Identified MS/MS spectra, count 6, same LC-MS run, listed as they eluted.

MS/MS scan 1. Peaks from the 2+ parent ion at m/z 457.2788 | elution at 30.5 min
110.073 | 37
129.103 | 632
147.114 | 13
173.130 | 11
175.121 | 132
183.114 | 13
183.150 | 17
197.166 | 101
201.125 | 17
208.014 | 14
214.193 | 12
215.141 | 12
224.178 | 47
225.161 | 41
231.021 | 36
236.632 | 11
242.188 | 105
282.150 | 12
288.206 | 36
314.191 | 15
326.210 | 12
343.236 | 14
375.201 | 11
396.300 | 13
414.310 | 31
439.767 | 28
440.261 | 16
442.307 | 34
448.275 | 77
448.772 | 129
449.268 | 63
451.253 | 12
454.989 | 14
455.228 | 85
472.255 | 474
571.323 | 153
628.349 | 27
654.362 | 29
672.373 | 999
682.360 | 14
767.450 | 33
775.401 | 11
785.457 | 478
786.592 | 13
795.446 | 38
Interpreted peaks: {"175.121": "y1", "375.201": "y3", "472.255": "y4", "236.632": "y4 2+", "571.323": "y5", "672.373": "y6", "785.457": "y7", "242.188": "b2", "343.236": "b3", "442.307": "b4", "455.228": "y4-NH3", "654.362": "y6-H2O", "767.450": "y7-H2O", "224.178": "b2-H2O", "225.161": "b2-NH3", "326.210": "b3-NH3", "214.193": "a2", "414.310": "a4", "448.275": "parent-H2O 2+", "448.772": "parent-NH3 2+", "173.130": "internal TV-CO", "183.114": "internal TV-H2O", "201.125": "internal TV", "215.141": "internal LT"}
Putative peptide: KLTVPAER (0.99)
Modifications: none | Order not fixed by the main ion series: A6-E7

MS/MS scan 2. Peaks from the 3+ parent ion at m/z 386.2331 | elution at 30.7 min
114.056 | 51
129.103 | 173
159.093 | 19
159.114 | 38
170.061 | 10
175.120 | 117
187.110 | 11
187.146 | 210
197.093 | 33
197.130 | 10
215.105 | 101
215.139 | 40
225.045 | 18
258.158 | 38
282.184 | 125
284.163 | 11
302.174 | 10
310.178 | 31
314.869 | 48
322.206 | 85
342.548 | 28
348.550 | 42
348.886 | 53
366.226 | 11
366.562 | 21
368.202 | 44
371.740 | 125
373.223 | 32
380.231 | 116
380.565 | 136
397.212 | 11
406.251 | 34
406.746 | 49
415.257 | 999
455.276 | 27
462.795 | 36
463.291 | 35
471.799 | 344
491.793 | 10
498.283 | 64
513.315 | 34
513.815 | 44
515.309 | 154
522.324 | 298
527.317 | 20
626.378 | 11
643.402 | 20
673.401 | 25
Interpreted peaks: {"175.120": "y1", "515.309": "y4", "258.158": "y4 2+", "643.402": "y5", "322.206": "y5 2+", "371.740": "y6 2+", "415.257": "y7 2+", "471.799": "y8 2+", "314.869": "y8 3+", "522.324": "y9 2+", "348.550": "y9 3+", "114.056": "b1", "215.105": "b2", "491.793": "b9 2+", "498.283": "y4-NH3", "626.378": "y5-NH3", "406.251": "y7-H2O 2+", "406.746": "y7-NH3 2+", "462.795": "y8-H2O 2+", "463.291": "y8-NH3 2+", "513.315": "y9-H2O 2+", "513.815": "y9-NH3 2+", "197.093": "b2-H2O", "310.178": "b3-H2O", "397.212": "b4-H2O", "187.110": "a2", "380.231": "parent-H2O 3+", "187.146": "internal TL-CO", "197.130": "internal TL-H2O", "215.139": "internal TL", "284.163": "internal TLS-H2O", "302.174": "internal TLS", "348.886": "y9 3+ isotope", "380.565": "parent-H2O 3+ isotope"}
Putative peptide: (+42.01)-ATLSVKPSRR (0.99)
Modifications: acetylation on the N-terminus | Order not fixed by the main ion series: P7-R9

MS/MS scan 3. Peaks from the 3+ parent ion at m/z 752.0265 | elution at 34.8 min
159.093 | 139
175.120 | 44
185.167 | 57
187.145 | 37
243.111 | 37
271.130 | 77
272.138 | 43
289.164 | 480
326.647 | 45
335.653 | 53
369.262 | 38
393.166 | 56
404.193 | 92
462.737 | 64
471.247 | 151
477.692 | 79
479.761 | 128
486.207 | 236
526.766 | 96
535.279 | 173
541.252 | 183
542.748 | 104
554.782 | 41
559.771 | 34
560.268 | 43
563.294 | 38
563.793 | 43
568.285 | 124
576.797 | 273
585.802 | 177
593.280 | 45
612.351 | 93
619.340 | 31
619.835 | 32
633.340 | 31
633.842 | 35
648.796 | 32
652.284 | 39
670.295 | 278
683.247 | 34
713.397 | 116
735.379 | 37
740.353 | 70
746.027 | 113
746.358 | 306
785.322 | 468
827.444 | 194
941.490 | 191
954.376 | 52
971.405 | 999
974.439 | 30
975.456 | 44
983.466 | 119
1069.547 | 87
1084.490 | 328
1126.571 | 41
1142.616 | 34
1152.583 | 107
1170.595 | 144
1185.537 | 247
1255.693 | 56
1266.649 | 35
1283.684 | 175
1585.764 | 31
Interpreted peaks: {"175.120": "y1", "289.164": "y2", "404.193": "y3", "541.252": "y4", "271.130": "y4 2+", "670.295": "y5", "335.653": "y5 2+", "785.322": "y6", "393.166": "y6 2+", "971.405": "y7", "486.207": "y7 2+", "1084.490": "y8", "542.748": "y8 2+", "1185.537": "y9", "369.262": "b3", "612.351": "b5", "713.397": "b6", "827.444": "b7", "941.490": "b8", "471.247": "b8 2+", "1069.547": "b9", "535.279": "b9 2+", "1170.595": "b10", "585.802": "b10 2+", "1283.684": "b11", "735.379": "b12 2+", "983.466": "b16 2+", "272.138": "y2-NH3", "652.284": "y5-H2O", "326.647": "y5-H2O 2+", "954.376": "y7-NH3", "477.692": "y7-NH3 2+", "462.737": "b8-NH3 2+", "526.766": "b9-NH3 2+", "1152.583": "b10-H2O", "576.797": "b10-H2O 2+", "1266.649": "b11-NH3", "633.340": "b11-H2O 2+", "185.167": "a2", "1255.693": "a11", "746.027": "parent-H2O 3+", "746.358": "parent-NH3 3+", "243.111": "internal NQ", "159.093": "imm. W", "633.842": "b11-H2O 2+ isotope"}
Putative peptide: VLRNETNNQTIWDEHDNR (0.99)
Modifications: none | Order not fixed by the main ion series: V1-R3, N4-E5

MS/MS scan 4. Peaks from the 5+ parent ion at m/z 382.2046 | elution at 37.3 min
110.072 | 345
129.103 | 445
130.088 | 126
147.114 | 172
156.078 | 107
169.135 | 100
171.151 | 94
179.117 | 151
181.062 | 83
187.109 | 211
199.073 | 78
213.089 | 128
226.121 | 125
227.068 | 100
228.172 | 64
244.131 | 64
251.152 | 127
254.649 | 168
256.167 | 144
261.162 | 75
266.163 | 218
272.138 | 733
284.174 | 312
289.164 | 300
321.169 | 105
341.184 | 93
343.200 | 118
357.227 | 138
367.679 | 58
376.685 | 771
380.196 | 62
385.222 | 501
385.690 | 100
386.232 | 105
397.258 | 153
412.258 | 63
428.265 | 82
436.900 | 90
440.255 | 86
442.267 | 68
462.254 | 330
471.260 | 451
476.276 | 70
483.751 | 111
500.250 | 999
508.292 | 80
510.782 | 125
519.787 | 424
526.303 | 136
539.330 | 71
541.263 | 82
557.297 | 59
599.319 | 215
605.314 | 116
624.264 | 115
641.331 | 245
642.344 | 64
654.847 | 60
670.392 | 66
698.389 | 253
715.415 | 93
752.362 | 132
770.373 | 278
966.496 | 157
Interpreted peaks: {"147.114": "y1", "284.174": "y2", "397.258": "y3", "526.303": "y4", "641.331": "y5", "321.169": "y5 2+", "770.373": "y6", "385.690": "y6 2+", "966.496": "y8", "483.751": "y8 2+", "541.263": "y9 2+", "605.314": "y10 2+", "654.847": "y11 2+", "436.900": "y11 3+", "272.138": "b2", "385.222": "b3", "500.250": "b4", "599.319": "b5", "698.389": "b6", "471.260": "b8 2+", "519.787": "b9 2+", "129.103": "y1-H2O", "130.088": "y1-NH3", "266.163": "y2-H2O", "508.292": "y4-H2O", "254.649": "y4-H2O 2+", "752.362": "y6-H2O", "376.685": "y6-H2O 2+", "341.184": "b6-NH3 2+", "462.254": "b8-H2O 2+", "510.782": "b9-H2O 2+", "357.227": "a3", "670.392": "a6", "213.089": "internal DP", "228.172": "internal VK", "244.131": "internal KD", "251.152": "internal LH", "343.200": "internal VKD", "380.196": "internal ELH", "440.255": "internal VKDP", "442.267": "internal DVVK", "110.072": "imm. H"}
Putative peptide: RDIDVVKDPVEDELHK (0.99)
Modifications: none | Order not fixed by the main ion series: R1-D2

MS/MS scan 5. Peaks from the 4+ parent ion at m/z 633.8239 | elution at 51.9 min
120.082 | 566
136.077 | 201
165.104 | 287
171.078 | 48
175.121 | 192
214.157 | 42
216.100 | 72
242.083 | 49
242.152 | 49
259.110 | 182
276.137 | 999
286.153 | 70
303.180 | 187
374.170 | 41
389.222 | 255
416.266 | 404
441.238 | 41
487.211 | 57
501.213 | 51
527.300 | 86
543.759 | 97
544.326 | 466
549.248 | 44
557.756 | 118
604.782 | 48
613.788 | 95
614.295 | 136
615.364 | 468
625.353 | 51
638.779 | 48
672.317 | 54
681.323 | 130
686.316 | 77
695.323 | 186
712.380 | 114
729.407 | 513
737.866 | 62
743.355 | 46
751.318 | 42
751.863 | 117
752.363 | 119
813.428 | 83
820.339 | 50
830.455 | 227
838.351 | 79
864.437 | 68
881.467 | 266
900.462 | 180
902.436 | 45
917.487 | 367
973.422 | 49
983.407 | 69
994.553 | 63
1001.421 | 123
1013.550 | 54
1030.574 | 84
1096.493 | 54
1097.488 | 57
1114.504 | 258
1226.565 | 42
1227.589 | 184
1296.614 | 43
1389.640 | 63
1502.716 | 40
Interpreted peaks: {"175.121": "y1", "303.180": "y2", "416.266": "y3", "544.326": "y4", "615.364": "y5", "729.407": "y6", "830.455": "y7", "917.487": "y8", "1030.574": "y9", "276.137": "b2", "389.222": "b3", "1226.565": "b10", "613.788": "b10 2+", "1389.640": "b11", "695.323": "b11 2+", "1502.716": "b12", "751.863": "b12 2+", "286.153": "y2-NH3", "527.300": "y4-NH3", "712.380": "y6-NH3", "813.428": "y7-NH3", "900.462": "y8-NH3", "1013.550": "y9-NH3", "259.110": "b2-NH3", "604.782": "b10-H2O 2+", "686.316": "b11-H2O 2+", "743.355": "b12-NH3 2+", "214.157": "internal QL-CO", "216.100": "internal TN", "242.152": "internal QL", "374.170": "internal STNA", "751.318": "internal PDWHTN", "120.082": "imm. F", "136.077": "imm. Y", "614.295": "b10 2+ isotope", "752.363": "b12 2+ isotope"}
Putative peptide: FQLPDWHTNSYLLSTNAQLQR (0.99)
Modifications: none | Order not fixed by the main ion series: F1-Q2, P4-S10

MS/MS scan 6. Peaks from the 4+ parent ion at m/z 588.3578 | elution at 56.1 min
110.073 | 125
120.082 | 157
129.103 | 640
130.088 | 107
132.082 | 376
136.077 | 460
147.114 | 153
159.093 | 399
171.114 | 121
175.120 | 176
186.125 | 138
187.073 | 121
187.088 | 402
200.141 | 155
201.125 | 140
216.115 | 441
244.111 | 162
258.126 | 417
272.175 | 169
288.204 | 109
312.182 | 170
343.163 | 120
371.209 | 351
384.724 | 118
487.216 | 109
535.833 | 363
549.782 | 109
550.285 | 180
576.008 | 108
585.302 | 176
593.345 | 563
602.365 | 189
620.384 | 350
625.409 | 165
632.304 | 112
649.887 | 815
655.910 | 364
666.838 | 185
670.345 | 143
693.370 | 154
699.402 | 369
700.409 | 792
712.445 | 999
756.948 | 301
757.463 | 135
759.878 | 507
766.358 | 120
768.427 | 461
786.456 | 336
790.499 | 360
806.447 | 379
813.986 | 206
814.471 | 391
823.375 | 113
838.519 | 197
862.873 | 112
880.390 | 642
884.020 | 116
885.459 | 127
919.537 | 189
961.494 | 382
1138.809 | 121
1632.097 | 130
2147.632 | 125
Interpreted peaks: {"175.120": "y1", "272.175": "y2", "535.833": "y9 2+", "593.345": "y10 2+", "649.887": "y11 2+", "700.409": "y12 2+", "756.948": "y13 2+", "576.008": "y15 3+", "186.125": "b2", "625.409": "b7", "838.519": "b9", "919.537": "b18 2+", "159.093": "imm. W"}
Putative peptide: GKLGLVGVNLTLDGVKSWLKPR (0.99)
Modifications: none | Order not fixed by the main ion series: G1-K2, L3-G7, V8-N9, G14-W18, L19-K20

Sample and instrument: Sample species: Homo sapiens. Protein cleavage by trypsin. The technique used to fragment the peptides was HCD.